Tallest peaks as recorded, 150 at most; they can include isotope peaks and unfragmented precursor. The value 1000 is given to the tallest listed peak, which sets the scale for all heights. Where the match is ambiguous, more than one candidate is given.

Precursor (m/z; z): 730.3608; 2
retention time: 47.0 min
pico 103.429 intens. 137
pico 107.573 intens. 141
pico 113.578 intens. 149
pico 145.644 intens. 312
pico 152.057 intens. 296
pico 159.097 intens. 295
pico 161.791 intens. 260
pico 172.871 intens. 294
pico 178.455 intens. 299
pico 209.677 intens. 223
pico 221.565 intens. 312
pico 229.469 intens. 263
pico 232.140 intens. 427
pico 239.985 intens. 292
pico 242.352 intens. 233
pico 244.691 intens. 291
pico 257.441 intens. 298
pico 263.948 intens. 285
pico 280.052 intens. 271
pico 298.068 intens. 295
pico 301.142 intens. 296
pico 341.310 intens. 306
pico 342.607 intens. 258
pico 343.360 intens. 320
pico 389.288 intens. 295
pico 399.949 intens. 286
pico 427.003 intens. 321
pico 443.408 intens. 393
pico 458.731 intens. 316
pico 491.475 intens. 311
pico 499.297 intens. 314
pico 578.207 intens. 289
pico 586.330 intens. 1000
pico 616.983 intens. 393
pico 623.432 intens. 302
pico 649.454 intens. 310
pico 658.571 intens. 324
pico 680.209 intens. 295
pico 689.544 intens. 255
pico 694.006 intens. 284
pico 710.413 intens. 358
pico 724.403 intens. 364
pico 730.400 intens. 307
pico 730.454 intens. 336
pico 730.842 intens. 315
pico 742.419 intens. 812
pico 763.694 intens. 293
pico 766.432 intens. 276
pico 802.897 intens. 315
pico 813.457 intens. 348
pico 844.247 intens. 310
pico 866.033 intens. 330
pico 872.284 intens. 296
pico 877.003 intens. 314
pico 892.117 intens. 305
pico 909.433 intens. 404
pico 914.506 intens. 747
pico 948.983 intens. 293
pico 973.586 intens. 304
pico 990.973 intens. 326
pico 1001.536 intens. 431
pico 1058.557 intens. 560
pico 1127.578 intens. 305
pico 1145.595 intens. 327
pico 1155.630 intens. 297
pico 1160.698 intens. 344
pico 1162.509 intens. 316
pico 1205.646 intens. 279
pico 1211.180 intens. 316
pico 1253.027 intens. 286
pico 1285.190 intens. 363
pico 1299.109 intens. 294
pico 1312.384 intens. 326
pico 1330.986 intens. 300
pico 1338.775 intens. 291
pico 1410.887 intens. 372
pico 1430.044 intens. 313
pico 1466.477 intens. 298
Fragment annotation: 232.140 y2; 499.297 y5; 586.330 y6; 742.419 y8; 813.457 y9; 914.506 y10; 1001.536 y11; 1058.557 y12; 1145.595 y13; 724.403 y8-H2O; 1127.578 y13-H2O
Candidate peptides: {"GAADSGSTAGVSGPLGR": "99%"}
Calculated monoisotopic mass: 1458.7063 Da
Matched intensity: 22%
Cleavages seen: 9 of 16
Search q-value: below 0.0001
Protein: HECT-type E3 ubiquitin transferase (CHLRE_07g312900v5, A0A2K3DIG8)
Position in protein: 1436-1452
Taxon: Chlamydomonas reinhardtii

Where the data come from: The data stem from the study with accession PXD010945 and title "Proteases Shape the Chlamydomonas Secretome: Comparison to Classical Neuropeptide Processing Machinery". The sample analysed here came from Chlamydomonas reinhardtii. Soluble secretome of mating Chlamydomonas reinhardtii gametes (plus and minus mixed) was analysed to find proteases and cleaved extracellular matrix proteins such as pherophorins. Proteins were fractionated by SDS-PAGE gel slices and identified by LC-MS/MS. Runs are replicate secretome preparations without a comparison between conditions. Sample conditions: material: soluble secretome of mating gametes; extract: SDS-PAGE gel slice, tryptic digest. Protease: trypsin. Measured on Orbitrap Fusion.